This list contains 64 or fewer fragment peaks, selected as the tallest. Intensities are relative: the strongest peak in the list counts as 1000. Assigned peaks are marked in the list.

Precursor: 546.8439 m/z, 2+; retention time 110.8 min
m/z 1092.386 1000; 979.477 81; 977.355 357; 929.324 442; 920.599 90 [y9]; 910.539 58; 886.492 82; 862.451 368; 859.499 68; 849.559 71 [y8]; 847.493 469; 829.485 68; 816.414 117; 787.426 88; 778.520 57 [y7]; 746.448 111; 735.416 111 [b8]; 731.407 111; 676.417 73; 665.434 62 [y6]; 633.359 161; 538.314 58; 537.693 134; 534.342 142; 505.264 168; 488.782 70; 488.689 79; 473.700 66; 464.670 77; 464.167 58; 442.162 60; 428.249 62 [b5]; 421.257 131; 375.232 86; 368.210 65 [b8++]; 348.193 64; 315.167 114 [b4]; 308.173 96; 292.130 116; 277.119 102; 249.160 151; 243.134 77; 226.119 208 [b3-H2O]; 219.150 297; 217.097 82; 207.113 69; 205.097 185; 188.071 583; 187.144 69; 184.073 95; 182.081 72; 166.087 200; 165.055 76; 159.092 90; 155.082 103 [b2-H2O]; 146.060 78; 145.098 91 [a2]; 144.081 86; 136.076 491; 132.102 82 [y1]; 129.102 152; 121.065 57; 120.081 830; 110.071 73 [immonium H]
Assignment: ATAALLGHILL
Conf.: 90%
Modifications: none; Monoisotopic mass: 1091.6703 Da; Precursor error: +2.7 ppm; Explained intensity: 12%; Protein match: Lysosomal alpha-glucosidase (GAA, P10253); Protein positions: 22-32; Taxon: Homo sapiens; Measured neutral mass: 1091.673 Da; Residues whose order the peaks leave open: A1-T2, L6-H8

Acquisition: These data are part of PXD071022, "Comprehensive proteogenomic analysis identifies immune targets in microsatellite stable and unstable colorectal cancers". The analysed material came from Homo sapiens. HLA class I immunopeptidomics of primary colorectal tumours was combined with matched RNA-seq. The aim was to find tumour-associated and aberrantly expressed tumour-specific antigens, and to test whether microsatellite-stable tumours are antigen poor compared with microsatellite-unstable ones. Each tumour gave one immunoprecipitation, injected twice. Sample details: material: primary tumor tissue (colon); clinical group: colorectal adenocarcinoma; extract: HLA class I peptides (W6/32 immunoprecipitation). No digest: the peptides were measured without adding a protease. Data were collected on Orbitrap Ascend.